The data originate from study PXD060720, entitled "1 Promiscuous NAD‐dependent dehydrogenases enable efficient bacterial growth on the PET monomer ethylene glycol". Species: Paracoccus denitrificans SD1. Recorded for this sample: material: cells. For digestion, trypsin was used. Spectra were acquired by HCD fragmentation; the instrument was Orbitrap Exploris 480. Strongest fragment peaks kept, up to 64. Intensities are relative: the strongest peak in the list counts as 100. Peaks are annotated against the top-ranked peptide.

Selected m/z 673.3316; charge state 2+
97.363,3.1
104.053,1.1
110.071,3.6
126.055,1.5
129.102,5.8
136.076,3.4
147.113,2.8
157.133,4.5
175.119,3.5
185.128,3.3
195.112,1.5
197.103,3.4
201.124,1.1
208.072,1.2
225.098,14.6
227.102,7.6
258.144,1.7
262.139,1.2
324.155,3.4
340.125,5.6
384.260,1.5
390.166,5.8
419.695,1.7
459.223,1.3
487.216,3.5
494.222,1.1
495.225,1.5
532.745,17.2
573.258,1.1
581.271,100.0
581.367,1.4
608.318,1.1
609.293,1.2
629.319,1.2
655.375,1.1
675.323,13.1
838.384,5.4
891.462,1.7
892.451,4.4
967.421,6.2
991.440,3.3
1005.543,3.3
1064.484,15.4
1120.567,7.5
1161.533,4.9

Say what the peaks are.
imm M 104.053, imm Y 136.076, a(2) 157.133, y(1) 175.119, b(2) 185.128, int. PP 195.112, int. PE 227.102, int. PPE 324.155, int. PEY 390.166, y(7)++ 419.695, int. PPEY 487.216, y(9)++ 532.745, y(10)++ 581.271, y(6) 675.323, y(7) 838.384, y(8) 967.421, y(9) 1064.484, y(10) 1161.533

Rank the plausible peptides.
{"ALPPEYPAMSNR": "confident"}